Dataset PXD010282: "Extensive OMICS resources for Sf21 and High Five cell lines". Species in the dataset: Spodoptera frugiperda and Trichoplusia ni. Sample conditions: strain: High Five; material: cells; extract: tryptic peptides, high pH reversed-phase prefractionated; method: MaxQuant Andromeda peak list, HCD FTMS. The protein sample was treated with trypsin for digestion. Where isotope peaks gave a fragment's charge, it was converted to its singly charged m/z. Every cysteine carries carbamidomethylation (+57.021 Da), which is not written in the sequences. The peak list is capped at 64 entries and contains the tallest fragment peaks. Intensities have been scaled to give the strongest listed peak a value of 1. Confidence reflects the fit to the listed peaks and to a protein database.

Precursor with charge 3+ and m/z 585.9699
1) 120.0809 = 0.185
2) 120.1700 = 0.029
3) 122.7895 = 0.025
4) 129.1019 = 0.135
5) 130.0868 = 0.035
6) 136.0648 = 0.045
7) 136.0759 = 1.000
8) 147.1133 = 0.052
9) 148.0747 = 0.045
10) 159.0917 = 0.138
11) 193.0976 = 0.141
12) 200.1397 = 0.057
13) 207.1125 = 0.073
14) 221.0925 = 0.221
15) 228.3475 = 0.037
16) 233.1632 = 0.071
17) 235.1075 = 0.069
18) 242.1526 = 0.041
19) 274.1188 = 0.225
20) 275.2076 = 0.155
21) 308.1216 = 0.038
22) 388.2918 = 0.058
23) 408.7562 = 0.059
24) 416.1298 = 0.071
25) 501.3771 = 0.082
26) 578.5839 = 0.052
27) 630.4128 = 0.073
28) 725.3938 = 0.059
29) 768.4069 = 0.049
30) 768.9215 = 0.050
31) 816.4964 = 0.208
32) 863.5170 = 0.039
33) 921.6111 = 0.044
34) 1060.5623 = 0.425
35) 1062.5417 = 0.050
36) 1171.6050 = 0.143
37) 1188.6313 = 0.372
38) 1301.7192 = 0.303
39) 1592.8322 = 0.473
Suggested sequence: YGSFLQDEWELLKK (0.99)
Mods: none
Formula: C83H122N18O24
Theoretical neutral mass: 1754.8879 Da
Precursor error: -0.0 ppm
Intensity explained: 83%
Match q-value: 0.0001
From protein: tRNA-dihydrouridine(16/17) synthase [NAD(P)(+)] (LOC113506029, A0A7E5WV28)
Position in protein: 111-124
Species: Trichoplusia ni
Fragment ions: y1 at 147.1133; y2 at 275.2076; y3 at 388.2918; y4 at 501.3771; y5 at 630.4128; y6 at 816.4964; y6 2+ at 408.7562; y8 at 1060.5623; y9 at 1188.6313; y10 at 1301.7192; y12 2+ at 768.4069; y13 at 1592.8322; b2 at 221.0925; b3 at 308.1216; y1-H2O at 129.1019; y1-NH3 at 130.0868; y9-NH3 at 1171.6050; a2 at 193.0976; int. SF-CO at 207.1125; int. SF at 235.1075; imm(F) at 120.0809; imm(Y) at 136.0759; imm(W) at 159.0917